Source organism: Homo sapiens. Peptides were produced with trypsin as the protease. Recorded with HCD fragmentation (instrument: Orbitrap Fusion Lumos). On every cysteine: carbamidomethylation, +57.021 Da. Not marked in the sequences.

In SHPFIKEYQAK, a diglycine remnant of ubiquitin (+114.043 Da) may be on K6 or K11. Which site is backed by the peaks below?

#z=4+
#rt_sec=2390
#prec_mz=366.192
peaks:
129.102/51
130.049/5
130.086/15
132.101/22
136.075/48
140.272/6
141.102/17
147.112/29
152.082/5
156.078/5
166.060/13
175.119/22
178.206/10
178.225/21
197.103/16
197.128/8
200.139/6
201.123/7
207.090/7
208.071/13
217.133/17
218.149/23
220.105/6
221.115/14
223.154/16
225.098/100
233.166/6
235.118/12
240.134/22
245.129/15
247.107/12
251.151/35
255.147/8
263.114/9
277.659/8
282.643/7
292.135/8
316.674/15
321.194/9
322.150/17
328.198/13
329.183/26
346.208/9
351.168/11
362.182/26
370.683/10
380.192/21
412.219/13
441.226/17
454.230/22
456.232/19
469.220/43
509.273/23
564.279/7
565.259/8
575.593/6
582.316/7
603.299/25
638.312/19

Site = K6; peptide = SHPFIK(gg)EYQAK. The signal assigned to y1 at 147.112, y2 at 218.149 and y4 at 509.273 is compatible with K6 and not with K11.

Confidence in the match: high
Fragment matches:
| m/z | ion |
|---|---|
| 129.102 | y1-H2O |
| 130.086 | y1-NH3 |
| 136.075 | imm Y |
| 147.112 | y1 |
| 197.103 | a2 |
| 200.139 | y2-H2O |
| 201.123 | y2-NH3 |
| 207.090 | b2-H2O |
| 218.149 | y2 |
| 225.098 | b2 |
| 322.150 | b3 |
| 328.198 | y3-H2O |
| 329.183 | y3-NH3 |
| 346.208 | y3 |
| 441.226 | a4 |
| 469.220 | b4 |
| 509.273 | y4 |
| 638.312 | y5 |